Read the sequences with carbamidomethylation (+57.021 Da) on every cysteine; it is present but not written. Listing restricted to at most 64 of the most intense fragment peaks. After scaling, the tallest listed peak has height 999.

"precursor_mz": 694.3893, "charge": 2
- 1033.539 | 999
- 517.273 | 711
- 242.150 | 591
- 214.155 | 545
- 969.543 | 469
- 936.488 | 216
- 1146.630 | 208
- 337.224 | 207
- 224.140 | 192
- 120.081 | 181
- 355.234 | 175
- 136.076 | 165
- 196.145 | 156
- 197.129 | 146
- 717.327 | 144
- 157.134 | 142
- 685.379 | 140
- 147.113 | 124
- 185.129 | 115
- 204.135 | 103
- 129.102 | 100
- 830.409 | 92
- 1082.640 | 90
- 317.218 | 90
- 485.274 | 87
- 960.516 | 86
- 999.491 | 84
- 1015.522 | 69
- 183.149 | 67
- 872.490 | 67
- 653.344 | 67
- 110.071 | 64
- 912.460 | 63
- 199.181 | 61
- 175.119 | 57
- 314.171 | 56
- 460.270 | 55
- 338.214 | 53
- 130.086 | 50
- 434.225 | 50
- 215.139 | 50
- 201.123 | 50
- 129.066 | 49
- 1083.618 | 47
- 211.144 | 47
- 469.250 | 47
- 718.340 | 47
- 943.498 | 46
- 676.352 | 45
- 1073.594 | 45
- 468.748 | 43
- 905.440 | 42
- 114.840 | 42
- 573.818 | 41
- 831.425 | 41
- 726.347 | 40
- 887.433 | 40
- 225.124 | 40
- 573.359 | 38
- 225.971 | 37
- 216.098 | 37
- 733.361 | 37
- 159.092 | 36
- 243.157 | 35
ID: QILPPLM(+15.99)FDIGK
Probability correct: 99%
Calculated mass: 1386.7581 Da
Precursor error: +4.3 ppm
Cleavages seen: 7 of 11
Measured neutral mass: 1386.764 Da
Matched peaks: y1 at 147.113, y2 at 204.135, y3 at 317.218, y6 at 726.347, y8 at 936.488, y8 2+ at 468.748, y9 at 1033.539, y9 2+ at 517.273, y10 at 1146.630, y10 2+ at 573.818, b2 at 242.150, b3 at 355.234, y1-H2O at 129.102, y1-NH3 at 130.086, y8-CH4SO at 872.490, y9-CH4SO at 969.543, y9-H2O at 1015.522, y9-CH4SO 2+ at 485.274, b2-H2O at 224.140, b2-NH3 at 225.124, b3-H2O at 337.224, a2 at 214.155, precursor-H2O 2+ at 685.379, int LP-CO at 183.149, int LP at 211.144, int PPLM(+15.99)FD at 717.327, int PLM(+15.99)FDI at 733.361, imm. F at 120.081, y8 2+ 13C at 469.250

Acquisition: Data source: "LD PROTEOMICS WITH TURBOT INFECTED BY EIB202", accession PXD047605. Sample species: Scophthalmus maximus. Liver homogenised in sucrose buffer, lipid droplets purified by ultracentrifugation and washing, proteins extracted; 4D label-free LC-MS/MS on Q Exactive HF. Recorded for this sample: material: liver lipid droplets; time: 48 hours post-injection; treatment: PBS injection (control). Proteins were subjected to digestion with trypsin. Precursors were fragmented using HCD; instrument: Q Exactive HF.